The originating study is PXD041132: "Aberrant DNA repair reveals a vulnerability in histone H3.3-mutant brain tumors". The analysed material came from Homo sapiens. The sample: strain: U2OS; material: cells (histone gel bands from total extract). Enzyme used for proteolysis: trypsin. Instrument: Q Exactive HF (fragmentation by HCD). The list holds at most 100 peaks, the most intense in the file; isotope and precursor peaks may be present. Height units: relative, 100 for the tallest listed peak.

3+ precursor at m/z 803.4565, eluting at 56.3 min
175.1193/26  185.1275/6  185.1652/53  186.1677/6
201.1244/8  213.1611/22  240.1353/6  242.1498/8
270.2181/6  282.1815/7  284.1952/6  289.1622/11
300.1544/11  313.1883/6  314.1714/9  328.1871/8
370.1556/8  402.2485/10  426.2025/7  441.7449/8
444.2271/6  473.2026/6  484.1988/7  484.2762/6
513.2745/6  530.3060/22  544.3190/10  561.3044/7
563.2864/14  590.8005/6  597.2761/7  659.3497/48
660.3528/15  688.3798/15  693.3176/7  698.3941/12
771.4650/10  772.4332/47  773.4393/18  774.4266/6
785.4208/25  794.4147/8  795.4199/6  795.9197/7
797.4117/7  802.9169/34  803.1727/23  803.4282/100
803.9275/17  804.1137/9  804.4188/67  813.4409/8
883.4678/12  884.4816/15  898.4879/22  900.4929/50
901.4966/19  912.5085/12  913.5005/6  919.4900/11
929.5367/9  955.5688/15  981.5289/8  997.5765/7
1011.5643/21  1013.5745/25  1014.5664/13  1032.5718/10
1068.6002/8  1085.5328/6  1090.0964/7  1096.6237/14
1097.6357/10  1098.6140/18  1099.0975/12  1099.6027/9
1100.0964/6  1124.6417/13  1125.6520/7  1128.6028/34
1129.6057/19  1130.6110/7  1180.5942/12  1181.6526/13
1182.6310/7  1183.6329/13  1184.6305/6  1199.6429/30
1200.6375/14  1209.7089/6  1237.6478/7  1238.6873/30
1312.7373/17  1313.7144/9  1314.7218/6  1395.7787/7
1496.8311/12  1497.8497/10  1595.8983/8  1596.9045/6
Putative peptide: VIDTQQKVK(+56.03)LADIQIEQLNR
Probability: 0.90
Modifications: propionylation on K9 | Elemental formula: C105H182N30O34 | Monoisotopic mass: 2407.3435 Da | Matched intensity: 50% | From protein: Prefoldin subunit 1 (PFDN1, O60925) | Position in protein: 20-39 | Taxon: Homo sapiens | Precursor neutral mass: 2407.348 Da | Stretches of unproven order: V1-I2, T4-K7
Ions assigned: 175.12: y1+, 289.16: y2+, 402.25: y3+, 530.31: y4+, 659.35: y5+, 772.43: y6+, 900.49: y7+, 1013.57: y8+, 1128.60: y9+, 1199.64: y10+, 1312.74: y11+, 1496.83: y12+, 1595.90: y13+, 1098.61: y18++, 213.16: b2+, 328.19: b3+, 813.44: b7+, 912.51: b8+, 1096.62: b9+, 1209.71: b10+, 1395.78: b12+, 698.39: b12++, 513.27: y4-NH3+, 883.47: y7-NH3+, 441.74: y7-H2O++, 1181.65: y10-H2O+, 1182.63: y10-NH3+, 1032.57: y17-NH3++, 1090.10: y18-NH3++, 185.17: a2+, 185.13: LA internal, 242.15: IQ internal, 284.20: VK(+56.03) internal, 300.15: LAD internal, 473.20: DTQQ internal, 484.28: K(+56.03)LAD internal, 186.17: a2+ M+1, 660.35: y5+ M+1, 773.44: y6+ M+1, 901.50: y7+ M+1, 1097.64: b9+ M+1, 1129.61: y9+ M+1, 1130.61: y9+ M+2, 1200.64: y10+ M+1, 1596.90: y13+ M+1